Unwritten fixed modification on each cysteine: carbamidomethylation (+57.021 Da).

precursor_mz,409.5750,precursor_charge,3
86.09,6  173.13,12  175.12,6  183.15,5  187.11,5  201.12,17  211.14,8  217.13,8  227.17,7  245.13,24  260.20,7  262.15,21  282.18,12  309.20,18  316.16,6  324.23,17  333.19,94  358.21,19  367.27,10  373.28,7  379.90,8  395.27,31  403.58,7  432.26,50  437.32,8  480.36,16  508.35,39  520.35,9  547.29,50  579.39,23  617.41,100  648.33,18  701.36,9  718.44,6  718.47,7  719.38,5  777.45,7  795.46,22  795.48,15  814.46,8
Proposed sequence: APILIATDVASR
Match confidence: firm
Modifications: none
Chemical formula: C54H95N15O17
Theoretical neutral mass: 1225.7030 Da
Precursor mass error: +0.1 ppm
Share of listed intensity explained: 65%
Cleavages seen: 9 of 11
Order not fixed by the main ion series: A1-I3
Peaks accounted for: 333.19 -> y3, 432.26 -> y4, 547.29 -> y5, 508.35 -> b5, 395.27 -> b4, 245.13 -> y2-NH3, 579.39 -> b6, 795.46 -> b8, 262.15 -> y2, 648.33 -> y6, 324.23 -> int. PIL, 480.36 -> a5, 282.18 -> b3, 367.27 -> a4, 701.36 -> y7-H2O, 814.46 -> y8-H2O, 777.45 -> b8-H2O, 227.17 -> int. IL, 403.58 -> precursor-H2O^3+, 86.09 -> immonium L/I, 175.12 -> y1, 316.16 -> y3-NH3

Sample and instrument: The sample comes from Homo sapiens. Deep proteome profiling of a human induced pluripotent stem cell line by single-shot LC-MS/MS on a two-meter monolithic silica C18 capillary column without prefractionation. there are no experimental groups. Experimental condition: strain: 414C2 induced pluripotent stem cell line; material: cells. Enzyme: trypsin. Instrument of acquisition: TripleTOF 5600.